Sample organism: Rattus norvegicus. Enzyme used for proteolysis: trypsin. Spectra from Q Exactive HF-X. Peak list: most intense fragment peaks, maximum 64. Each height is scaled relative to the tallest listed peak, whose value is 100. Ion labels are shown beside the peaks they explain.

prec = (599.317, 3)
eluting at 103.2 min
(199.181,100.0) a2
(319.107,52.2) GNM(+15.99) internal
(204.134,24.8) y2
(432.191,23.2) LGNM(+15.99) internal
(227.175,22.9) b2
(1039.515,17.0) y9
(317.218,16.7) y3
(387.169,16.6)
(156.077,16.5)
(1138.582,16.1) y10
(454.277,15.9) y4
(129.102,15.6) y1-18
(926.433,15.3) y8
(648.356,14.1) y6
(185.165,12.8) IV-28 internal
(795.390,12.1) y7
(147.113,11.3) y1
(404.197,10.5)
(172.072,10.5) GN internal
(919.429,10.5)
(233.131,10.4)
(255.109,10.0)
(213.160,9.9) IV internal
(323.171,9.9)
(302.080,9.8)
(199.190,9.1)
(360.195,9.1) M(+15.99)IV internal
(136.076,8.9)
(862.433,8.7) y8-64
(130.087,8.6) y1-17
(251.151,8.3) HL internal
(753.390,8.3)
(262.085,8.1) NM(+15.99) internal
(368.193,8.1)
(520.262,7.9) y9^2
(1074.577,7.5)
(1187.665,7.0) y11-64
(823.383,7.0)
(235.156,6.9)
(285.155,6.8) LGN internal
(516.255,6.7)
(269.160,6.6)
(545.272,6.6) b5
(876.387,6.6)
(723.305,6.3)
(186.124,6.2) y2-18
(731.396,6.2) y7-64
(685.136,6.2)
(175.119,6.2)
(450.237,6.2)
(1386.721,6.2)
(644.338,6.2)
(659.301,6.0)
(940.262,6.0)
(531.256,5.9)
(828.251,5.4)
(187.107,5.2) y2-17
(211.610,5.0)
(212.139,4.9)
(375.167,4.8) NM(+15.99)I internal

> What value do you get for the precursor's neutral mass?
First m/z − 1.00728, then × 3: 1794.929 Da.

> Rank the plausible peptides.
1. LLGNM(+15.99)IVIMM(+15.99)GHHLGK (98%)

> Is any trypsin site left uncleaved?
There are none.